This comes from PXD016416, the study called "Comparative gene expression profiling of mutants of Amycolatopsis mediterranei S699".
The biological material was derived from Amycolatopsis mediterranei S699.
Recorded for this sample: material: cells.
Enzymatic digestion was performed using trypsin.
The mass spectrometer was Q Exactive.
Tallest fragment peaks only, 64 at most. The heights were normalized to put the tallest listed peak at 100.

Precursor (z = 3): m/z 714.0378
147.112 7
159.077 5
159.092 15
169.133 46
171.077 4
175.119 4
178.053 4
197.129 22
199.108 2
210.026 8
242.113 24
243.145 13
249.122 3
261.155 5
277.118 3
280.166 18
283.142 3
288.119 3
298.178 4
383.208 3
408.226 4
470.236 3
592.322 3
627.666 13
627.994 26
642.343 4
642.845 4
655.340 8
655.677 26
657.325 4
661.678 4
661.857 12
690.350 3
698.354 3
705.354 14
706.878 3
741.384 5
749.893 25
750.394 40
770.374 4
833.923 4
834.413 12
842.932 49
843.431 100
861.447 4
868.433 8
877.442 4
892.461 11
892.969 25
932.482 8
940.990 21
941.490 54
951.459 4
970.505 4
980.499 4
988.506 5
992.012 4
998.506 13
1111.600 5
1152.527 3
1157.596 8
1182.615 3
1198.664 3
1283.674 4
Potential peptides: {"ASTPVWSQTALHRPAEFNK": "99%"}
Elemental formula: C96H146N28O28; Intensity explained: 70%; Bonds covered: 15 of 18; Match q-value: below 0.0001; From protein: Coproheme decarboxylase (chdC, A0A9R0NV20); Location: 95-113; Organism: Amycolatopsis mediterranei; Observed mass: 2139.092 Da
Peak assignments:
- y1, 147.112
- y2, 261.155
- y3, 408.226
- y6, 705.354
- y7, 861.447
- y8, 998.506
- y9, 1111.600
- y10, 1182.615
- y11, 1283.674
- y11++, 642.343
- y13++, 749.893
- y14++, 842.932
- y15++, 892.461
- y16++, 940.990
- y16+++, 627.666
- y18+++, 690.350
- b2, 159.077
- y2-H2O, 243.145
- y7-H2O, 843.431
- y8-H2O, 980.499
- y13-NH3++, 741.384
- y14-H2O++, 833.923
- y14-NH3++, 834.413
- y16-NH3++, 932.482
- b3-H2O, 242.113
- b18-H2O++, 988.506
- internal PV-CO, 169.133
- internal PV, 197.129
- internal TP, 199.108
- internal EF-CO, 249.122
- internal EF, 277.118
- internal PVW, 383.208
- internal PVWS, 470.236
- immonium W, 159.092
- y16+++ 13C, 627.994
- y11++ 13C, 642.845
- y13++ 13C, 750.394